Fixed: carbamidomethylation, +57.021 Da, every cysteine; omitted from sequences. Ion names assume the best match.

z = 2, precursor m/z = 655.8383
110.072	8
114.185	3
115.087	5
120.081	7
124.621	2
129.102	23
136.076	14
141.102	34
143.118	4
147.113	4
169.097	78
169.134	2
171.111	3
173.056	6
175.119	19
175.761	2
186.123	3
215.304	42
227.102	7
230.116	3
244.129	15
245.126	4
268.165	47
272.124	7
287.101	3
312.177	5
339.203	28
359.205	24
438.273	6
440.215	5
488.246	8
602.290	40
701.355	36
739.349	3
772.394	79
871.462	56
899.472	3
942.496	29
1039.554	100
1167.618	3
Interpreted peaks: 175.119 = y1 | 359.205 = y3 | 488.246 = y4 | 602.290 = y5 | 701.355 = y6 | 772.394 = y7 | 871.462 = y8 | 942.496 = y9 | 1039.554 = y10 | 173.056 = b2 | 272.124 = b3 | 440.215 = b5 | 245.126 = y2-NH3 | 244.129 = a3 | 141.102 = internal-PA-CO | 143.118 = internal-AV-CO | 169.097 = internal-PA | 171.111 = internal-AV | 227.102 = internal-EP | 268.165 = internal-VPA | 339.203 = internal-PAVA | 438.273 = internal-PAVAV
Potential peptides:
  N[+0.9840]GVPAVAVNEPSR (confidence 98%)
Modifications: deamidation on N1
Theoretical neutral mass: 1309.6626 Da
Matched intensity: 82%
Bond coverage: 10 of 12
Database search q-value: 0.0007
From protein: RRM domain-containing protein (LOC100836479, A0A0Q3FM32)
Residues whose order the peaks leave open: N1-G2, P11-S12

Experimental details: Sample source (organism): Brachypodium distachyon. The sample: material: leaf; health: healthy; extract: co-immunoprecipitation eluate, in-gel trypsin digest. Peptides were generated by digestion with trypsin. The spectra were recorded on Q Exactive HF. Where isotope peaks gave a fragment's charge, it was converted to its singly charged m/z.